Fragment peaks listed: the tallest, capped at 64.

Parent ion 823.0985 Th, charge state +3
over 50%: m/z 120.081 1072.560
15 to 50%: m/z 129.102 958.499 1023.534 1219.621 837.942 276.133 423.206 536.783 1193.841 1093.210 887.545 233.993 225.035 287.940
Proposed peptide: GAFFLQEPVMKFPADNTLNSLK (60%)
Peak annotations:
imm. F 120.081
y(1)-H2O+ 129.102
b(3)+ 276.133
b(4)+ 423.206
y(10)++ 536.783
y(15)++ 837.942
y(10)+ 1072.560
y(11)+ 1219.621

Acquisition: Sampled organism(s): Eubacterium maltosivorans. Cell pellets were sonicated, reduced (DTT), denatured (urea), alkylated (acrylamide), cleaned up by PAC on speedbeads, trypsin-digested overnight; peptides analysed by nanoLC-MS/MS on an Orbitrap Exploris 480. Recorded for this sample: material: cells; medium: basal medium with 2.5 g/L peptone and 2.5 g/L yeast extract; time: late exponential phase. The protease used was trypsin. Instrument and fragmentation method: Orbitrap Exploris 480, HCD.